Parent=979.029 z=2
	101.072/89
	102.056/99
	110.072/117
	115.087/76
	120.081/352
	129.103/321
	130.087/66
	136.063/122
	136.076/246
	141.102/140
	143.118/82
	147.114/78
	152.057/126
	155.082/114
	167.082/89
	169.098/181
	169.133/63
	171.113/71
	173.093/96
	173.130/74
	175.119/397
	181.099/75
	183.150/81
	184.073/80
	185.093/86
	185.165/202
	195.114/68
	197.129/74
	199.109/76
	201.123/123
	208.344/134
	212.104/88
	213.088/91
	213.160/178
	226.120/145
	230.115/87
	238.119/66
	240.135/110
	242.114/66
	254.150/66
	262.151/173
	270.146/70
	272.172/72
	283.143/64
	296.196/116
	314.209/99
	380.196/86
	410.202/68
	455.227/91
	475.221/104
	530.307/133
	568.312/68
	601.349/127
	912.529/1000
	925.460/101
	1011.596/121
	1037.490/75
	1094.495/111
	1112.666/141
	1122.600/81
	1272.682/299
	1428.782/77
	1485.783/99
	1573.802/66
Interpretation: LVTASGGVC(cam)TVPTLAGAQVR
Est. probability: 99%
Modifications: carbamidomethylation on C9 | Matched intensity: 36% | From protein: Multisynthetase complex auxiliary component p43 (NCU06307, Q7SAC3) | Location: 400-419
Peak assignments:
	101.072/89 [Imm-Q]
	102.056/99 [?]
	110.072/117 [?]
	115.087/76 [?]
	120.081/352 [?]
	129.103/321 [?]
	130.087/66 [?]
	136.063/122 [?]
	136.076/246 [?]
	141.102/140 [?]
	143.118/82 [?]
	147.114/78 [?]
	152.057/126 [?]
	155.082/114 [?]
	167.082/89 [?]
	169.098/181 [?]
	169.133/63 [?]
	171.113/71 [?]
	173.093/96 [?]
	173.130/74 [?]
	175.119/397 [y1]
	181.099/75 [?]
	183.150/81 [?]
	184.073/80 [?]
	185.093/86 [?]
	185.165/202 [a2]
	195.114/68 [?]
	197.129/74 [?]
	199.109/76 [?]
	201.123/123 [?]
	208.344/134 [?]
	212.104/88 [?]
	213.088/91 [?]
	213.160/178 [b2]
	226.120/145 [?]
	230.115/87 [?]
	238.119/66 [?]
	240.135/110 [?]
	242.114/66 [?]
	254.150/66 [?]
	262.151/173 [?]
	270.146/70 [?]
	272.172/72 [?]
	283.143/64 [?]
	296.196/116 [b3-H2O]
	314.209/99 [b3]
	380.196/86 [?]
	410.202/68 [?]
	455.227/91 [?]
	475.221/104 [?]
	530.307/133 [y5]
	568.312/68 [b7-H2O]
	601.349/127 [y6]
	912.529/1000 [y9]
	925.460/101 [?]
	1011.596/121 [y10]
	1037.490/75 [?]
	1094.495/111 [?]
	1112.666/141 [?]
	1122.600/81 [?]
	1272.682/299 [y12]
	1428.782/77 [y14]
	1485.783/99 [y15]
	1573.802/66 [?]

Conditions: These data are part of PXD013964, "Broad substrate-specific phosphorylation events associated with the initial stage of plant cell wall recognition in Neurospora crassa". Origin (species): Neurospora crassa. Conditions of this sample: strain: FGSC 2489; genotype: wild type; medium: Vogel's salts, pre-grown on 2% sucrose; treatment: glucomannodextrins; dose: 2 mM; time: 2 minute; extract: IMAC phosphopeptide enrichment. The peptides result from digestion with trypsin. These spectra were measured on Q Exactive.